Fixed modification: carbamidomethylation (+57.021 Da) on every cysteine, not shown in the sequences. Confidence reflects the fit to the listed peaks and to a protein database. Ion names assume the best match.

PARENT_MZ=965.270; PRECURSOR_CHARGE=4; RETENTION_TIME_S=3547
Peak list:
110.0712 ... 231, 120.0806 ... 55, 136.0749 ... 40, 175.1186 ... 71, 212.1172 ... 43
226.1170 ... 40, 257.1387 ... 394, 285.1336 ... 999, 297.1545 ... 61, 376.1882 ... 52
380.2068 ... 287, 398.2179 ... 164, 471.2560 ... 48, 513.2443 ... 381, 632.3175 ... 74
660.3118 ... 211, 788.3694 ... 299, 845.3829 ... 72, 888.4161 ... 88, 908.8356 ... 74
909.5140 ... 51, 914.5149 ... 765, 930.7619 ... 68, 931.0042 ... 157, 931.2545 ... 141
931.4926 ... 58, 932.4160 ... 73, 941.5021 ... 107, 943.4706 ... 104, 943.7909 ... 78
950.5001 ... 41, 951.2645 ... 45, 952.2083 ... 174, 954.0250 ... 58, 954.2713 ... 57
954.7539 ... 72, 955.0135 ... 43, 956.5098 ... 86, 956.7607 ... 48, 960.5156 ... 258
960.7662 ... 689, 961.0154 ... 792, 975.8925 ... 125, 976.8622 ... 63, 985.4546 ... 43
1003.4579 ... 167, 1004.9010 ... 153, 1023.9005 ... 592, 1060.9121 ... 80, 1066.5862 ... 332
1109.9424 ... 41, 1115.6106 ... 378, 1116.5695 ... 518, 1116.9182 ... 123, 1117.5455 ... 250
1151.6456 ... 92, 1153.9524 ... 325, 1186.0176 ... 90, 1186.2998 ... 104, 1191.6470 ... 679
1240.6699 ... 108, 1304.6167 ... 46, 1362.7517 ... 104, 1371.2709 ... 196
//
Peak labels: 175.1186 y1, 1371.2709 y24++, 914.5149 y24+++, 952.2083 y25+++, 975.8925 y26+++, 1004.9010 y27+++, 1023.9005 y28+++, 1066.5862 y29+++, 1115.6106 y30+++, 1153.9524 y31+++, 1191.6470 y32+++, 1240.6699 y33+++, 285.1336 b2, 398.2179 b3, 513.2443 b4, 660.3118 b5, 788.3694 b6, 932.4160 b8, 1003.4579 b9, 1362.7517 y24-NH3++, 380.2068 b3-H2O, 985.4546 b9-H2O, 257.1387 a2, 632.3175 a5, 960.5156 precursor-H2O++++, 960.7662 precursor-NH3++++, 226.1170 int(PQ), 297.1545 int(PQA), 376.1882 int(FLD), 110.0712 immonium H, 120.0806 immonium F, 961.0154 precursor-NH3++++ 13C
Suggested sequence: HFLDFQGSAIPQAMQKLVVTRLSPNFREAVTLSR selected as M+1
How sure: 0.90
Also possible: n/a
Formula: C173H278N50O48S | Theoretical neutral mass: 3856.0570 Da | Backbone bonds with an ion: 11 of 33 | Protein match: Prostaglandin reductase 3 (PTGR3, Q8N4Q0) | Residues: 20-53 | Organism: Homo sapiens | Precursor neutral mass: 3857.051 Da (M+1 peak)

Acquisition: Sample organism: Homo sapiens. Proteins were cut into peptides with trypsin. Peptides were fragmented with HCD.